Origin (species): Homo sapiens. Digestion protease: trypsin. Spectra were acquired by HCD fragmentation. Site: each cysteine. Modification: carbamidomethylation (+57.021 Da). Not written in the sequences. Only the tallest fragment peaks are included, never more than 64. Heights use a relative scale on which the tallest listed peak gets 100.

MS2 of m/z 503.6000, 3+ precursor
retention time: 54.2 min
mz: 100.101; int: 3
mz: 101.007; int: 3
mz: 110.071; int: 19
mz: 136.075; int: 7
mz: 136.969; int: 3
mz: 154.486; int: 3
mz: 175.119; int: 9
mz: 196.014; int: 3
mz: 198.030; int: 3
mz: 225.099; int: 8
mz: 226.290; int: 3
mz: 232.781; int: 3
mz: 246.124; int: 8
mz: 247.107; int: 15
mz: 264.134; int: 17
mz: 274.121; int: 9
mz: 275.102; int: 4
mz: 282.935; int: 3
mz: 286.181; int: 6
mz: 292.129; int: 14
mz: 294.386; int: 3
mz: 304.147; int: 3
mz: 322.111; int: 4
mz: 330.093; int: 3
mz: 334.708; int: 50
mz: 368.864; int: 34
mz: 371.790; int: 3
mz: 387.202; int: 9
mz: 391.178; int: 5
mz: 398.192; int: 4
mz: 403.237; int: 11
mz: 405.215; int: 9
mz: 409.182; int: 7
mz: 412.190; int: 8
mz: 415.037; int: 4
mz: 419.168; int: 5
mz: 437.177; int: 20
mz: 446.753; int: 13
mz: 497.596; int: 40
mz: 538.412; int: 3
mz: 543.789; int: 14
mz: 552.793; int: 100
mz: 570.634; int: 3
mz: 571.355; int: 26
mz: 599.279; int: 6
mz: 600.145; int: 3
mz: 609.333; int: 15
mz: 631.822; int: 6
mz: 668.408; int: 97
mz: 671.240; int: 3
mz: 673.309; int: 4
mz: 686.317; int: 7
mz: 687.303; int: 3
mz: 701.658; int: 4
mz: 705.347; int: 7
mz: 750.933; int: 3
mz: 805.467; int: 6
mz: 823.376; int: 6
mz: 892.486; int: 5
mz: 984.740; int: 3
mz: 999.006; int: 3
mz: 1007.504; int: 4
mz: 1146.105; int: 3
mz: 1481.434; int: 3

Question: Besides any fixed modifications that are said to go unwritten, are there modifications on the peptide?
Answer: Reportable modification: yes; deamidation on N5.

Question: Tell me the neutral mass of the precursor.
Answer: 1507.778 Da = 3 × (m/z − 1.00728).

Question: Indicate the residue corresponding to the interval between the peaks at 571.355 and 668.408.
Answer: The match is proline (P): gap 97.053, residue mass 97.053.

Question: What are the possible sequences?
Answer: QYLPN(+0.98)SHPPTVVR
Posterior probability: 99%
Other candidates: none

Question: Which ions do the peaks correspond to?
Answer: 110.071 -> Imm-H | 136.075 -> Imm-Y | 175.119 -> y1 | 225.099 -> internal SH | 264.134 -> a2 | 274.121 -> b2-H2O | 275.102 -> b2-NH3 | 286.181 -> y5²⁺ | 292.129 -> b2 | 334.708 -> y6²⁺ | 368.864 -> y10³⁺ | 387.202 -> b3-H2O | 403.237 -> y7²⁺ | 405.215 -> b3 | 412.190 -> b7-H2O²⁺ | 437.177 -> internal PN(+0.98)SH | 446.753 -> y8²⁺ | 497.596 -> precursor-H2O³⁺ | 543.789 -> y10-H2O²⁺ | 552.793 -> y10²⁺ | 571.355 -> y5 | 599.279 -> b5-H2O | 609.333 -> y11²⁺ | 668.408 -> y6 | 686.317 -> b6-H2O | 687.303 -> b6-NH3 | 805.467 -> y7 | 823.376 -> b7-H2O